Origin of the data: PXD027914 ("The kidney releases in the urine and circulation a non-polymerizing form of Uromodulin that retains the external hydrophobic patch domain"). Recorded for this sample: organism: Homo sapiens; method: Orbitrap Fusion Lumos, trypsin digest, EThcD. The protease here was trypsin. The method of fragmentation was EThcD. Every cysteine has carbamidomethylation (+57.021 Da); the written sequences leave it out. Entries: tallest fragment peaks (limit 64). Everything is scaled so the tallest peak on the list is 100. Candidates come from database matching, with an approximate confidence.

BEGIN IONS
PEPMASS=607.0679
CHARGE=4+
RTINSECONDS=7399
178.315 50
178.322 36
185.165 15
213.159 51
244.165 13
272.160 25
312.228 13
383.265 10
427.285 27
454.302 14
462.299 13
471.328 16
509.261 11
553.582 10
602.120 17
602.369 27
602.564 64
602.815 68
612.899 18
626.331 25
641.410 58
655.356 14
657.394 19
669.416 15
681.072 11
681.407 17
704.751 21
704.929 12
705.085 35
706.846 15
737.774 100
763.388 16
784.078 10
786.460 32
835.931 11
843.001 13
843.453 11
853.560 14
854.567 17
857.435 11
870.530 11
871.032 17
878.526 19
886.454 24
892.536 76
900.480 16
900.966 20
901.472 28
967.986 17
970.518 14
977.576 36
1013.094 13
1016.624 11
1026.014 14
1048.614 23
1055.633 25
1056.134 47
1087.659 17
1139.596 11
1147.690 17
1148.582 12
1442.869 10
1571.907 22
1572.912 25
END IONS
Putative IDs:
  MKVSYDIDKNFAIGATYFLTK | 50%
  MKVSYDIDKNFALGATYFLTK | 50%
Precursor neutral mass: 2424.242 Da
Ion assignments under the best match: {"y(7)": 843.453, "y(8)": 900.480, "z(5)": 655.356, "z(16)^2": 900.966, "z(18)^2": 1026.014, "z(20)^2": 1139.596, "b(12)^2": 706.846, "b(13)^2": 763.388, "b(13)^3": 509.261, "c(5)": 626.331, "c(15)^2": 835.931, "c(16)^2": 886.454, "c(17)^2": 967.986, "c(20)^2": 1148.582, "p-18^4": 602.564, "p-17^4": 602.815, "z(16)^2+i": 901.472}